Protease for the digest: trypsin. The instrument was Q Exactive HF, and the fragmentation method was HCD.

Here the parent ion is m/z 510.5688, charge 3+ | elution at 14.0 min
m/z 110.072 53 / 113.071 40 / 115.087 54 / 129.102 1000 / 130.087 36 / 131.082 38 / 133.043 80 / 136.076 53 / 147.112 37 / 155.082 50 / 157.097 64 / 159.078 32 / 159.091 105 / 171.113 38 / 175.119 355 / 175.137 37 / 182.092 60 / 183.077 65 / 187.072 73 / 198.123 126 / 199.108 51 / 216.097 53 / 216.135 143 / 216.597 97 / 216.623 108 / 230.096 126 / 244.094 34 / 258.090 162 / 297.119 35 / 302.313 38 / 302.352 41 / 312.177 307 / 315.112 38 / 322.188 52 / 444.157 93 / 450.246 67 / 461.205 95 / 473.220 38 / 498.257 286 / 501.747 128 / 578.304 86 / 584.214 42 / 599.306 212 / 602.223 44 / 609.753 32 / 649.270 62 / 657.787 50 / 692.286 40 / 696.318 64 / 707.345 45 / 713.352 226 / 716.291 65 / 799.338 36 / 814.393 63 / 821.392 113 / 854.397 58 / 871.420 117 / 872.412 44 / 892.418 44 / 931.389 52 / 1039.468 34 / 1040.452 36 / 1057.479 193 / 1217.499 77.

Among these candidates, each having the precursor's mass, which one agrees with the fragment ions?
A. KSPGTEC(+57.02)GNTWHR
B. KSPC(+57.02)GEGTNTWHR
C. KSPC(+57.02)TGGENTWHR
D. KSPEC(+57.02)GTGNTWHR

KSPC(+57.02)GEGTNTWHR, choice B.

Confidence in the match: 99%
Ions assigned: y1 at 175.119, y2 at 312.177, y3 at 498.257, y4 at 599.306, y5 at 713.352, y6 at 814.393, y7 at 871.420, y9 at 1057.479, y10 at 1217.499, y11 2+ at 657.787, b2 at 216.135, b3 2+ at 157.097, b4 at 473.220, b7 at 716.291, b9 at 931.389, b11 2+ at 609.753, y5-NH3 at 696.318, y7-NH3 at 854.397, y9-H2O at 1039.468, y9-NH3 at 1040.452, y11-NH3 2+ at 649.270, y12-H2O 2+ at 692.286, b2-H2O at 198.123, b2-NH3 at 199.108, b8-H2O at 799.338, int. GT-CO at 131.082, int. GT at 159.078, int. GE at 187.072, int. TN at 216.097, int. PC(+57.02)-CO at 230.096, int. GEG at 244.094, int. PC(+57.02) at 258.090, int. PC(+57.02)G at 315.112, int. PC(+57.02)GE at 444.157, int. PC(+57.02)GEGT at 602.223, imm H at 110.072, imm C(cam) at 133.043, imm W at 159.091
Further peaks fit a co-eluting peptide: QANEQQFR, 2+, precursor 510.75. Ions: y2 at 322.188, y3 at 450.246, y4 at 578.304, y5 at 707.345, y6 at 821.392